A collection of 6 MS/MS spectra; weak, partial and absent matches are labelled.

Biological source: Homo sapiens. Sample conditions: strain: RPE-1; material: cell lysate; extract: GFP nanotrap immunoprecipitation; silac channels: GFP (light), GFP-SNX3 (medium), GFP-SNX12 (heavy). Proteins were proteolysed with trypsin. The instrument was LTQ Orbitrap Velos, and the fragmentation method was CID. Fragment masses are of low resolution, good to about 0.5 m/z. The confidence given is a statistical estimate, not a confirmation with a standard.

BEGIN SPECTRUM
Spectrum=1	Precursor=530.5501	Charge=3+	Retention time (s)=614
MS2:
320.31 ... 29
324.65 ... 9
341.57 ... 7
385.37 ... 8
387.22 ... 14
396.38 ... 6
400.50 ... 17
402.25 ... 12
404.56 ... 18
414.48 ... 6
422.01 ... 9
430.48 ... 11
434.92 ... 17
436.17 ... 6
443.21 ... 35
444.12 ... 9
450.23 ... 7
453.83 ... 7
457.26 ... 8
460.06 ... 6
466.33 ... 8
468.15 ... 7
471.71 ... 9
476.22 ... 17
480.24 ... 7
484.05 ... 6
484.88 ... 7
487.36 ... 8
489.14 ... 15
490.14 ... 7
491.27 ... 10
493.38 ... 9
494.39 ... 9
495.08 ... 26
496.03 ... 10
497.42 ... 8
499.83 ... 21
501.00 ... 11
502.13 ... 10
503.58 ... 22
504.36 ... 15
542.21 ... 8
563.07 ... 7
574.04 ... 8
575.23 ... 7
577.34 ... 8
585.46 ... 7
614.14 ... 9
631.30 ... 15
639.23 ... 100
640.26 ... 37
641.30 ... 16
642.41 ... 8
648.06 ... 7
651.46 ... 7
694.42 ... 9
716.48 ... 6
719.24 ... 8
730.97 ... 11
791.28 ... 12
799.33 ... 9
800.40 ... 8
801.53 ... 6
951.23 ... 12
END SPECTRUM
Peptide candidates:
- K(+8)SC(cam)C(cam)SC(cam)C(cam)PVGC(cam)AK(+8) (prob. 0.75)
Explained peaks: y6(2+) = 320.31, b6(2+) = 396.38, y7(2+) = 400.50, y4 = 443.21, y4 isotope = 444.12, b7(2+) = 476.22, y8(2+) = 480.24, y5 = 542.21, b5-NH3 = 614.14, b5 = 631.30, y6 = 639.23, y6 isotope = 640.26, b6 = 791.28, y7 = 799.33, b7 = 951.23

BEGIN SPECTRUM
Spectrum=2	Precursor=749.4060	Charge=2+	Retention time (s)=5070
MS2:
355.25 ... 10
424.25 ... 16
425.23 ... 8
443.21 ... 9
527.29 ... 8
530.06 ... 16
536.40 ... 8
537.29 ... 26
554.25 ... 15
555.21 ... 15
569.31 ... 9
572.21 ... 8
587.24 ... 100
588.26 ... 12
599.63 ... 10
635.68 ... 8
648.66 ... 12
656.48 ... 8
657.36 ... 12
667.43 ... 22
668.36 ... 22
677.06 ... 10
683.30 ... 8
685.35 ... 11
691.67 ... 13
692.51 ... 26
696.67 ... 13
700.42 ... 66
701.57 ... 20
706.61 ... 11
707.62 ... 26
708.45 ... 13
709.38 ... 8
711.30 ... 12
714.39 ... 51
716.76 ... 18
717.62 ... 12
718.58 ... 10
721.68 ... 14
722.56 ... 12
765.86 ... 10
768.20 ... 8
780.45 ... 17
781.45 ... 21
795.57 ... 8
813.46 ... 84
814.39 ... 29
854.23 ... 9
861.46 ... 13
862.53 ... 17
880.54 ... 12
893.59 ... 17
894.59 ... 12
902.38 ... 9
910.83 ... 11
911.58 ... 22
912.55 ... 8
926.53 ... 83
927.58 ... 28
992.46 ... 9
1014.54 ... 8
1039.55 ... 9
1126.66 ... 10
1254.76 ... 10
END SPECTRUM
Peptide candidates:
- QDQSIILLGSSGSGK(+8) (prob. 0.99)
Explained peaks: y5 = 443.21, b5-H2O = 554.25, y7-H2O = 569.31, b5 = 572.21, y7 = 587.24, y7 isotope = 588.26, a6 = 657.36, b6-H2O = 667.43, b6-NH3 = 668.36, y8-NH3 = 683.30, b6 = 685.35, y8 = 700.42, y8 isotope = 701.57, b7-H2O = 780.45, b7-NH3 = 781.45, y9 = 813.46, y9 isotope = 814.39, b8-H2O = 893.59, b8-H2O isotope = 894.59, b8 = 911.58, b8 isotope = 912.55, y10 = 926.53, y10 isotope = 927.58, y11 = 1039.55, y12 = 1126.66, y13 = 1254.76

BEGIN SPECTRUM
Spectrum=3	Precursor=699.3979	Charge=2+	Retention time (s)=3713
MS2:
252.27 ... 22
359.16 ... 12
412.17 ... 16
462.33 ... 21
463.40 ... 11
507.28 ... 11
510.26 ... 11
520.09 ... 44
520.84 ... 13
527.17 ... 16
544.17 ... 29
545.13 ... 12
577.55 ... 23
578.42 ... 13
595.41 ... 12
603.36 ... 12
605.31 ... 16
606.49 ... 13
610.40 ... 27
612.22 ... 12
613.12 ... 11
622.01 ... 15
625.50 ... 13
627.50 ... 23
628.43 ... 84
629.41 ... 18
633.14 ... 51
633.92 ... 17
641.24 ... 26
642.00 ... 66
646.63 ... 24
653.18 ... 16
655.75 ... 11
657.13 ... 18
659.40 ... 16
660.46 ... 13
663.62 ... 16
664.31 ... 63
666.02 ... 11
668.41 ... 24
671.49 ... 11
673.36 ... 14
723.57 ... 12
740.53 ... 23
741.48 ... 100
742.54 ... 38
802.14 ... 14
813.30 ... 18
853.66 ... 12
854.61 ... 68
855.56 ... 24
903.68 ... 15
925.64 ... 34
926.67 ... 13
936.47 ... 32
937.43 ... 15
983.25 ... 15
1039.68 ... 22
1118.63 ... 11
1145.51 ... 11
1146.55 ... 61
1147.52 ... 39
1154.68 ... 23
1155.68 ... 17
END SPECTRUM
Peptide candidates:
- DQDNAIIR(+10)PLPK(+8) (prob. 0.99)
Explained peaks: y2 = 252.27, b3 = 359.16, y4 = 462.33, b5-NH3 = 527.17, b5 = 544.17, b5 isotope = 545.13, y5-H2O = 610.40, y5 = 628.43, y5 isotope = 629.41, y11(2+) = 642.00, y6 = 741.48, y6 isotope = 742.54, y7 = 854.61, y7 isotope = 855.56, y8 = 925.64, y8 isotope = 926.67, b8 = 936.47, b8 isotope = 937.43, y9 = 1039.68, a10 = 1118.63, b10 = 1146.55, b10 isotope = 1147.52, y10 = 1154.68, y10 isotope = 1155.68

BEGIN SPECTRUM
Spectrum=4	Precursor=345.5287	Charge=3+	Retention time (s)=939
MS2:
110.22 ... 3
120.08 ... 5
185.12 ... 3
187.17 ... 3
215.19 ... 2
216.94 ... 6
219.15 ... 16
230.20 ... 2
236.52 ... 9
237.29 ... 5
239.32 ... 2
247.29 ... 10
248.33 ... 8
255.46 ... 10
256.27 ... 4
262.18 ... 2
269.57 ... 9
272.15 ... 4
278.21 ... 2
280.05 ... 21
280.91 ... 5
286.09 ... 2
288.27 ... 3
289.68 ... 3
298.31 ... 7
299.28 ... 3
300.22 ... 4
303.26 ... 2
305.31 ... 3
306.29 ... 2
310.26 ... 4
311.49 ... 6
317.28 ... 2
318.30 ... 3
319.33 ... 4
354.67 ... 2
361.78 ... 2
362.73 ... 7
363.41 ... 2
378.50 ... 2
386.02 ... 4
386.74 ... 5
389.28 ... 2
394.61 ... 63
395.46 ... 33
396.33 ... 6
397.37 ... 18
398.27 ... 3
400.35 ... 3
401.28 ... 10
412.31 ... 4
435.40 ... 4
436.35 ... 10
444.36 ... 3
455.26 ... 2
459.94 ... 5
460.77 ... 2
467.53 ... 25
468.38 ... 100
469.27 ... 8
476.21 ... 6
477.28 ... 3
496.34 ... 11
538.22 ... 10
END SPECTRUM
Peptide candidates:
- VFNDM(ox)K(+4)VR(+6) (prob. 0.95)
Explained peaks: imm F = 120.08, a2 = 219.15, b2 = 247.29, y2 or y4(2+) = 280.05, y6(2+) = 394.61, y3 = 412.31, y7(2+) = 468.38, b4 = 476.21, b4 isotope = 477.28

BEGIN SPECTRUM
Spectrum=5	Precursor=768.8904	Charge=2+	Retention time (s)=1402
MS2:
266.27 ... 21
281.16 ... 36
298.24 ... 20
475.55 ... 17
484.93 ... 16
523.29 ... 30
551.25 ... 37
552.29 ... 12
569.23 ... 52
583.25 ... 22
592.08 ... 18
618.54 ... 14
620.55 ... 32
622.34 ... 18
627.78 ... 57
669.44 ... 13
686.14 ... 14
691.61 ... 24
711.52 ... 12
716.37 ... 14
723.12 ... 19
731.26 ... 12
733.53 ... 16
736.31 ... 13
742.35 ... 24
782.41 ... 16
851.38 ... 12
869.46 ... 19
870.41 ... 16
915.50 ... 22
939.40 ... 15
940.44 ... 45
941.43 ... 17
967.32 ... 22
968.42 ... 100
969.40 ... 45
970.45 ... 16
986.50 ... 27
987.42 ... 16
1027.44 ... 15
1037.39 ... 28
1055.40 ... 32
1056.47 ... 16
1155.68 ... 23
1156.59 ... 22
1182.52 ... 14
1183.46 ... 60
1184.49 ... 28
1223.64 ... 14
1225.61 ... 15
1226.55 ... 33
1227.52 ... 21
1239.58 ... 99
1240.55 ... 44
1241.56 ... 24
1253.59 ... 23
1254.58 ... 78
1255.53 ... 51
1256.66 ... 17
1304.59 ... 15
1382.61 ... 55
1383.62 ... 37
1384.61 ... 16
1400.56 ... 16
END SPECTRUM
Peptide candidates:
- MR(+10)PGVAC(cam)SVSQAQK(+8) (prob. 0.99)
Explained peaks: b2-NH3 = 281.16, b2 = 298.24, b9(2+) or y9-H2O(2+) = 484.93, a5 = 523.29, b5 = 551.25, y5 = 569.23, y12(2+) = 620.55, b6 = 622.34, b12(2+) = 627.78, b7 = 782.41, b8-H2O = 851.38, b8 = 869.46, y8 = 915.50, b9 = 968.42, b9 isotope = 969.40, y9 = 986.50, y9 isotope = 987.42, a10 = 1027.44, b10-H2O = 1037.39, b10 = 1055.40, b10 isotope = 1056.47, b11 = 1183.46, b11 isotope = 1184.49, y12 = 1239.58, y12 isotope = 1240.55, b12 = 1254.58, b12 isotope = 1255.53, b13 = 1382.61, b13 isotope = 1383.62

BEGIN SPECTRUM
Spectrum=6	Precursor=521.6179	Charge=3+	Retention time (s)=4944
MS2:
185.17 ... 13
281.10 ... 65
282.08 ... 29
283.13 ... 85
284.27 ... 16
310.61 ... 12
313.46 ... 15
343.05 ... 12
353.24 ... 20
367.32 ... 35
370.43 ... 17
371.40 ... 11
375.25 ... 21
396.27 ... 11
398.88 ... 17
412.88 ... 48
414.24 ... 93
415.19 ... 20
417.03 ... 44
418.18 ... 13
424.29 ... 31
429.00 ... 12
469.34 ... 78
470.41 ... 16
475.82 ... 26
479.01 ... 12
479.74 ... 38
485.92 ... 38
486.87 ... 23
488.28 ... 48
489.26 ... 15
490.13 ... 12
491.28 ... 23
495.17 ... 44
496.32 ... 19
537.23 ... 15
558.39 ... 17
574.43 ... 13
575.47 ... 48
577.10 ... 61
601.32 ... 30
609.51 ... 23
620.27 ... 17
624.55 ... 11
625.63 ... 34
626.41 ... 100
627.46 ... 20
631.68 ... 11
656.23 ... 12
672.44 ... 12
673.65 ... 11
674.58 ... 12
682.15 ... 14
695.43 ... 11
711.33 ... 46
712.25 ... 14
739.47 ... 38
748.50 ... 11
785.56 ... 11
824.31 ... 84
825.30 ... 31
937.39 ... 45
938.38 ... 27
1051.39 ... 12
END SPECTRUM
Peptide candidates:
- HGVQEC(cam)ILLVTQR(+10) (prob. 0.99)
Explained peaks: y1 = 185.17, y6(2+) = 370.43, y3-H2O = 396.27, b7(2+) = 412.88, y3 = 414.24, y3 isotope = 415.19, b8(2+) = 469.34, b10(2+) = 575.47, y5 = 626.41, y5 isotope = 627.46, b6 = 711.33, b6 isotope = 712.25, y6 = 739.47, b7 = 824.31, b7 isotope = 825.30, b8 = 937.39, b8 isotope = 938.38